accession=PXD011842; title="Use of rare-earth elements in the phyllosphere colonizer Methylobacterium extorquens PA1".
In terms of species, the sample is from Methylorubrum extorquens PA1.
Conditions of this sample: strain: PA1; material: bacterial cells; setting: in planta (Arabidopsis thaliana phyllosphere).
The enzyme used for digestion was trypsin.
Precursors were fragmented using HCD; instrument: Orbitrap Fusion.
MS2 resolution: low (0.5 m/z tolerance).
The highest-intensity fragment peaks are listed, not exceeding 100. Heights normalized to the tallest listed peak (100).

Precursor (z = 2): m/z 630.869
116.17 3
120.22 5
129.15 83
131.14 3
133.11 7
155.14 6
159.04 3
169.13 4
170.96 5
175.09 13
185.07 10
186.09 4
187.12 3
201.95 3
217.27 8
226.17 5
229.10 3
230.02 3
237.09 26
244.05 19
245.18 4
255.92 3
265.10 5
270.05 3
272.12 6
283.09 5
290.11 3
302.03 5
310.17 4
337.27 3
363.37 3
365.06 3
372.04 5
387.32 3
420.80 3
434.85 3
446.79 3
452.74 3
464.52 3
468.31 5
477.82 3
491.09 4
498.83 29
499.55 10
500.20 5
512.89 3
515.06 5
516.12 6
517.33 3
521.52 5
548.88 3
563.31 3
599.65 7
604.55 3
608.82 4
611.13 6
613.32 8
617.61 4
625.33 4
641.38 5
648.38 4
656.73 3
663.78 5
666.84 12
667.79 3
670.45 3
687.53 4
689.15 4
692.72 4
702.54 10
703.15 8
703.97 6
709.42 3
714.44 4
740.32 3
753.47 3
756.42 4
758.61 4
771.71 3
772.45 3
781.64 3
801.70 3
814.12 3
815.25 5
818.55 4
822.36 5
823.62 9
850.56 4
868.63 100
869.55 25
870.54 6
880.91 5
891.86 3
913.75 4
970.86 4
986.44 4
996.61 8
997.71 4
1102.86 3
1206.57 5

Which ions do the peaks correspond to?
175.09 = y(1)+ +R; 387.32 = y(3)+ +VI; 714.44 = y(6)+ +DVL; 868.63 = y(8)+ +PG; 996.61 = y(9)+ +K; 498.83 = y(9)++; 265.10 = b(2)+ +TY; 753.47 = y(7)-H2O+; 850.56 = y(8)-H2O+; 237.09 = a(2)+; 869.55 = y(8)+ M+1; 997.71 = y(9)+ M+1

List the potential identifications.
TYKPGDVLVIR
Confidence: confident

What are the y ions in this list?
y1, y3, y6, y8 and y9.

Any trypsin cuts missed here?
Count: 0.